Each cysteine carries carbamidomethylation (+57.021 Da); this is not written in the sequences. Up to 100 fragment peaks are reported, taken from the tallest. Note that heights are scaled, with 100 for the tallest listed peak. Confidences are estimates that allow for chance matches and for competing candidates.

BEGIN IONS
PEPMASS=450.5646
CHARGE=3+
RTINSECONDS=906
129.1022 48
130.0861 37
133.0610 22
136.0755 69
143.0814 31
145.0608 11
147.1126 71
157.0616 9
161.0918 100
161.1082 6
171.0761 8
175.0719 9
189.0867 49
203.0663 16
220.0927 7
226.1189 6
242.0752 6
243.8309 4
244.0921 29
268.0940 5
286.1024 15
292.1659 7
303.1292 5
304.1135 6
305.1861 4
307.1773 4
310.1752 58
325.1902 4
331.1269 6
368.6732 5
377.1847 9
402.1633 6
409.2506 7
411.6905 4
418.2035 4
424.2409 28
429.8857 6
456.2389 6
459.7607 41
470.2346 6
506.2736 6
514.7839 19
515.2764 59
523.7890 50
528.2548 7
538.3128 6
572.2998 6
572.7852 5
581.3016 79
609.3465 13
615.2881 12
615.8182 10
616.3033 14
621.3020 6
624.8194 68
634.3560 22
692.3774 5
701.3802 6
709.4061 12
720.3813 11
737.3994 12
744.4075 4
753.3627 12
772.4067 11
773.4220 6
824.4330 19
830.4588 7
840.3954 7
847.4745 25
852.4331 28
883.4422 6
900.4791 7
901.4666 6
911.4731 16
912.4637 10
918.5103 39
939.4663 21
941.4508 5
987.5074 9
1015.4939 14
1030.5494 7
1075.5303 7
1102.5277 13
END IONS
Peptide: TSDQAGRPQVYK
Est. probability: 99%
Mass error: -1.2 ppm | Explained intensity: 68% | Backbone bonds with an ion: 9 of 11 | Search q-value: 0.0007 | From protein: Tol-Pal system protein TolB (tolB, P0A857) | Location: 305-316 | Termini: one end was not made by the enzyme | Order taken from the database: G6-R7, P8-Q9
Annotation: 161.0918 a2; 581.3016 y10 2+; 147.1126 y1; 136.0755 imm(Y); 624.8194 y11 2+; 515.2764 y9-NH3 2+; 310.1752 y2; 523.7890 y9 2+; 189.0867 b2; 129.1022 y1-H2O; 459.7607 y8 2+; 918.5103 y8; 130.0861 y1-NH3; 244.0921 internal-DQ; 424.2409 y7 2+; 847.4745 y7; 634.3560 y5; 203.0663 internal-SD; 286.1024 b3-H2O; 616.3033 y11-NH3 2+; 615.8182 y11-H2O 2+; 175.0719 internal-SD-CO; 171.0761 b2-H2O; 292.1659 y2-H2O; 830.4588 y7-NH3; 402.1633 internal-SDQA; 331.1269 internal-SDQ; 572.2998 y10-H2O 2+; 226.1189 internal-PQ; 773.4220 y6-NH3; 304.1135 b3; 941.4508 b9; 572.7852 y10-NH3 2+

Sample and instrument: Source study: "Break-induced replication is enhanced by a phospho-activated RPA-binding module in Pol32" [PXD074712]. The study's record names Escherichia coli and Saccharomyces cerevisiae. The sample: material: recombinant Trx-Pol32 RBM (aa 248-264) fusion protein expressed in E. coli; treatment: in vitro kinase reaction with TAP-tagged Rim11. Enzyme: trypsin. Which instrument and fragmentation? Orbitrap Exploris 480 and HCD.